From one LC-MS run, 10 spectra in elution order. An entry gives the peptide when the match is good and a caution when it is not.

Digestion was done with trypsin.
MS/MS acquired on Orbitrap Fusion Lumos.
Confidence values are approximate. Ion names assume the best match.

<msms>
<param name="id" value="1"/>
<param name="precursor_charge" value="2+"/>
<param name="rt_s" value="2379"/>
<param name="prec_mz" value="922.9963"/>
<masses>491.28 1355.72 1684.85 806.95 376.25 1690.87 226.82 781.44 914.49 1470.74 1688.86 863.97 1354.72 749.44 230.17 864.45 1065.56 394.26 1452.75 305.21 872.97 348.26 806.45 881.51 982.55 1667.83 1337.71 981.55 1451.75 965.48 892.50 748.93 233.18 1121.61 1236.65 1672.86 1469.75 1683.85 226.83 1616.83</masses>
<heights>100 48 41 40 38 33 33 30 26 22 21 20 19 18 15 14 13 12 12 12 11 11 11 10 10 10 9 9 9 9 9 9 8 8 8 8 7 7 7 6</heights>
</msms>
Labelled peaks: tag ion (305.21), a1 (348.26), b1 (376.25), b2 (491.28), b9^2 (748.93), y4 (781.44), b10^2 (806.45), p-NH3^2 (914.49), b7 (965.48), y6 (981.55), y6 M+1 (982.55), y10 (1354.72), y11 (1469.75)
Proposed sequence: [TMTpro]-AN[Deamidated]GTSQTVK[TMTpro]DNT
Estimated probability: 0.99
Precursor mass error: +0.4 ppm | Residues whose order the peaks leave open: G3-Q6, N11-T12

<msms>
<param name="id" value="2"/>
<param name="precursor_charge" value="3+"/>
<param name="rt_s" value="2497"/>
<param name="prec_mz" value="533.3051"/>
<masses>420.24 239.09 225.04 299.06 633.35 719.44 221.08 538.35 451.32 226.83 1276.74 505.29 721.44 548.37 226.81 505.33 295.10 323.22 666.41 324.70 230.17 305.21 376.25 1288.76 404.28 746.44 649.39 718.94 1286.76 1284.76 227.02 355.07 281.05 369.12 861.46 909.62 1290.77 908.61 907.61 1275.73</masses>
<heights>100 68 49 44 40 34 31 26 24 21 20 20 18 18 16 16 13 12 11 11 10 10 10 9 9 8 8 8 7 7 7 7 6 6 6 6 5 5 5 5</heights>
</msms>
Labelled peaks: tag ion (305.21), y3-H2O^2 (324.70), b1 (376.25), y1 (451.32), b2 (505.29), y2 (538.35), b3 (633.35), y3-NH3 (649.39), y3 (666.41), y4-H2O (719.44), b4 (746.44), b5 (861.46)
Proposed sequence: [TMTpro]-AEQIN[Deamidated]AQSK[TMTpro]
Estimated probability: 0.99
Precursor mass error: -2.1 ppm | From protein: Uncharacterized protein (Bd2030, Q6MLI0) | Position in protein: 86-94 | Residues whose order the peaks leave open: none

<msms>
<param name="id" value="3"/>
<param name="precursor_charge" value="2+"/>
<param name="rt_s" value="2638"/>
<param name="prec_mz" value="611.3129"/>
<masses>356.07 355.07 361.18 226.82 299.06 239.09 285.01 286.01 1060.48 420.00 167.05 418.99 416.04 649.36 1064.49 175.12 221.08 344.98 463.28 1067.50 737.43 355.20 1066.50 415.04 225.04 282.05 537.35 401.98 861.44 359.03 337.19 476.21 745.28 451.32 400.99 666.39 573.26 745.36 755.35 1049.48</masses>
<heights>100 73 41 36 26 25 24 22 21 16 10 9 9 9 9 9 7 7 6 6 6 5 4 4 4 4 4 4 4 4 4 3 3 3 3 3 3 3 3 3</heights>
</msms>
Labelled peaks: y1 (175.12), y3 (361.18), b2 (463.28), y4 (476.21), y5 (573.26), b3 (649.36), b5 (861.44)
Proposed sequence: [TMTpro]-GTWPN[Deamidated]GER
Estimated probability: 0.75
Alternatives: none of these 0.25

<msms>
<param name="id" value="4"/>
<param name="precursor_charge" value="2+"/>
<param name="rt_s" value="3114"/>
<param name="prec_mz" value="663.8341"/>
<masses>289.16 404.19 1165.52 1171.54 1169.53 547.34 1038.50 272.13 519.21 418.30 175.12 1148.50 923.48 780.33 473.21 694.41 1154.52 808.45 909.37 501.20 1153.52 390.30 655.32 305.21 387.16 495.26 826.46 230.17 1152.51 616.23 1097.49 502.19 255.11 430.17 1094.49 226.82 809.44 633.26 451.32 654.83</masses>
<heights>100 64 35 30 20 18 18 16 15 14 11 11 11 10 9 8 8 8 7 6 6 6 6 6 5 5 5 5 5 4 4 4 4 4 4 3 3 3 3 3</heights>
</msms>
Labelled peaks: y1 (175.12), y2-NH3 (272.13), y2 (289.16), tag ion (305.21), y3-NH3 (387.16), a1 (390.30), y3 (404.19), b1 (418.30), y4-H2O (501.20), y4-NH3 (502.19), y4 (519.21), b2 (547.34), y5-NH3 (616.23), y5 (633.26), p-H2O^2 (654.83), p-NH3^2 (655.32), b3 (694.41), y6 (780.33), b4 (808.45), y7 (909.37), b5 (923.48), b6 (1038.50)
Proposed sequence: [TMTpro]-LEFNN[Deamidated]DNR
Estimated probability: 0.99
Precursor mass error: +0.0 ppm | Residues whose order the peaks leave open: none

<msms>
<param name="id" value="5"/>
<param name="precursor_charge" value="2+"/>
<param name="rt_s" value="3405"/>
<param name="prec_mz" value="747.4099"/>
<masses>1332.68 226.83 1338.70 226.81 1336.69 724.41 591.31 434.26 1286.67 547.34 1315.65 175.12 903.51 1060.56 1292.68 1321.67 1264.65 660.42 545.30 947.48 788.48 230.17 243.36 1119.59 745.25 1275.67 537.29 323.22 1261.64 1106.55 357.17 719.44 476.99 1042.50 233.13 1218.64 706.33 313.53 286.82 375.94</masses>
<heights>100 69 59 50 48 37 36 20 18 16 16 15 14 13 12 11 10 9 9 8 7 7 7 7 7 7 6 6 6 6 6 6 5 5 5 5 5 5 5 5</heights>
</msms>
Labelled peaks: y1 (175.12), int(LQD) (357.17), b1 (434.26), b2 (547.34), y5 (591.31), b3 (660.42), y6 (706.33), b4 (788.48), b5 (903.51), y8 (947.48), y9 (1060.56), b7 (1119.59), b8 (1218.64)
Proposed sequence: [TMTpro]-EILQDS[Formyl]TVTR
Estimated probability: 0.50
Alternatives: [TMTpro]-EILQDST[Formyl]VTR 0.35; none of these 0.15
The fragments leave the site open.

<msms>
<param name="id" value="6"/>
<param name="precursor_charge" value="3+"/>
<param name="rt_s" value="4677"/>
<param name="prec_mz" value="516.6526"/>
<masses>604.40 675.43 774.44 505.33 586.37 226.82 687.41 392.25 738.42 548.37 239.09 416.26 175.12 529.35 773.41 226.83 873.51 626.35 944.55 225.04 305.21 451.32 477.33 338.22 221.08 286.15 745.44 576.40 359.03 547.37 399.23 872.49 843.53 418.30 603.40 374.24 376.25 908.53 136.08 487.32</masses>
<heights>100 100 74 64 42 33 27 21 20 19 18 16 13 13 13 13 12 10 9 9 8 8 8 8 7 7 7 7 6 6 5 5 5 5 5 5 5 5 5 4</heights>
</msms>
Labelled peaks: y1 (175.12), y2-NH3 (286.15), tag ion (305.21), b1 (392.25), y3-NH3 (399.23), y3 (416.26), a2 (477.33), b2-H2O (487.32), b2 (505.33), y4 (529.35), a3 (576.40), y5 (586.37), b3 (604.40), b4 (675.43), y6 (687.41), y7 (774.44), b6-H2O (843.53), y8 (873.51), y9 (944.55)
Proposed sequence: [TMTpro]-SLVAVSTGLLQR
Estimated probability: 0.99
Precursor mass error: -0.5 ppm | From protein: Protease HtpX homolog (htpX, Q6MNG9) | Position in protein: 127-138 | Cleavage: one end was not made by the enzyme | Residues whose order the peaks leave open: L10-Q11

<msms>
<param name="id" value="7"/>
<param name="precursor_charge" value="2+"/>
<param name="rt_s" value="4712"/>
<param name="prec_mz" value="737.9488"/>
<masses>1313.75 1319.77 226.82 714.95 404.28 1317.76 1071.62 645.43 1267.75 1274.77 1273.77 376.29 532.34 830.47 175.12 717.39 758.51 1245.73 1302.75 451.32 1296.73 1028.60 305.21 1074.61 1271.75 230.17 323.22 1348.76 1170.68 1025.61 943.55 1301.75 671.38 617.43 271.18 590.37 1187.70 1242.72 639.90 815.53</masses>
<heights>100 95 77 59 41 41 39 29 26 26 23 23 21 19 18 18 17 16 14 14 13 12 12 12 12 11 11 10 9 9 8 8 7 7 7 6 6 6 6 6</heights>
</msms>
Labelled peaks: y1 (175.12), y2-NH3 (271.18), tag ion (305.21), a1 (376.29), b1 (404.28), b2 (532.34), a3 (617.43), b3 (645.43), y7 (717.39), b4 (758.51), b5 (815.53), y8 (830.47), y9 (943.55), y10 (1071.62), b8 (1074.61), b9-NH3 (1170.68), b9 (1187.70)
Proposed sequence: [TMTpro]-VQLLGSGS[Formyl]ILR
Estimated probability: 0.45
Alternatives: [TMTpro]-VQLLGS[Formyl]GSILR 0.45
The fragments leave the site open.

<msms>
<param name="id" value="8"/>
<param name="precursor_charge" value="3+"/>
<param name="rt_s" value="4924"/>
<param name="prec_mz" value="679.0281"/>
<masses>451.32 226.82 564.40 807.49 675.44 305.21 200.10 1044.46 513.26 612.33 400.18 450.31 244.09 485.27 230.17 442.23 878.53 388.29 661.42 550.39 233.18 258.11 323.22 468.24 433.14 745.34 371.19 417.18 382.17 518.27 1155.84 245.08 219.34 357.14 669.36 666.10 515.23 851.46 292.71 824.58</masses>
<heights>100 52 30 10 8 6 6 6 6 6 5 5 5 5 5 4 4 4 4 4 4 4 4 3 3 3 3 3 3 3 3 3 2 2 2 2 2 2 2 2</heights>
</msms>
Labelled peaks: b3 (200.10), int(DQ) (244.09), int(ED) (245.08), int(GAE) (258.11), tag ion (305.21), int(GAEL) (371.19), b5-H2O (382.17), b5 (400.18), int(VGME) (417.18), int(GMED) (433.14), y1 (451.32), a6 (485.27), b6 (513.26), y2 (564.40), b7 (612.33), b8 (669.36), y3-NH3 (675.44), y4 (807.49), y5 (878.53), b11 (1044.46)
Proposed sequence: AAGAELVGMEDLADQIK[TMTpro]
Estimated probability: 0.99
Precursor mass error: -0.2 ppm | Residues whose order the peaks leave open: A1-G3, A4-E5, M9-D11, D14-Q15

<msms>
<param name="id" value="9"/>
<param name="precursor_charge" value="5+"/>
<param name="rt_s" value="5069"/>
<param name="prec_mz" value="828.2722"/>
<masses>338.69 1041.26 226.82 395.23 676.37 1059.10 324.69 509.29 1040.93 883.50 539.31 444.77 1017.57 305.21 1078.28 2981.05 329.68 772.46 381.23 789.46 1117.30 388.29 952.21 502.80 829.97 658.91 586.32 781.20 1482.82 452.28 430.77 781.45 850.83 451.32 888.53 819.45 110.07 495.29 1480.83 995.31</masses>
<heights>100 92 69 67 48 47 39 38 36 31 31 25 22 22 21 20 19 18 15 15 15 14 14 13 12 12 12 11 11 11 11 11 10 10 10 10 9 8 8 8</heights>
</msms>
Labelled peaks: Imm-H (110.07), tag ion (305.21), b3-H2O^2 (329.68), b3^2 (338.69), b4^2 (395.23), b5^2 (444.77), b1 (452.28), b6^2 (509.29), b2 (539.31), b8^2 (586.32), b3 (676.37), y11^2 (772.46), b4 (789.46), y12^2 (829.97), y8 (883.50), b5 (888.53), b6 (1017.57), y22^3 (1040.93), y22^3 M+1 (1041.26), y16^2 (1059.10)
Proposed sequence: [TMTpro]-FSHLVEPGLNW[Trp->Kynurenin]K[TMTpro]PTFIDEVK[TMTpro]PVNVEAVR
Estimated probability: 0.35
Alternatives: none of these 0.65

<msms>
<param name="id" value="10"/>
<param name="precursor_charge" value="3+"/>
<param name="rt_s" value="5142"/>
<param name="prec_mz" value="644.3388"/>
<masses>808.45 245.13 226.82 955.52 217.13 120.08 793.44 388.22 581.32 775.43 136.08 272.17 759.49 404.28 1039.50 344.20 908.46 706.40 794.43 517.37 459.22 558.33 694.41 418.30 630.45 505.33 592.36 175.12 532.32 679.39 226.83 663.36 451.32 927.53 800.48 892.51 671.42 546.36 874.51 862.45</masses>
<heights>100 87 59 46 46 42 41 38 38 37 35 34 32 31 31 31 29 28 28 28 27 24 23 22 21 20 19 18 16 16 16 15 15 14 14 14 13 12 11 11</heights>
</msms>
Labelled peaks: Imm-F (120.08), y1 (175.12), y2 (272.17), b1 (404.28), b2 (505.33), y4 (532.32), b3 (592.36), y5 (679.39), b4 (706.40), b5-H2O (775.43), b5 (793.44), y6 (794.43), b6 (892.51), y7 (908.46), y8 (1039.50)
Proposed sequence: [TMTpro]-VTSNSVMNS[Formyl]FFIPR
Estimated probability: 0.90
Precursor mass error: +0.1 ppm | Residues whose order the peaks leave open: F11-I12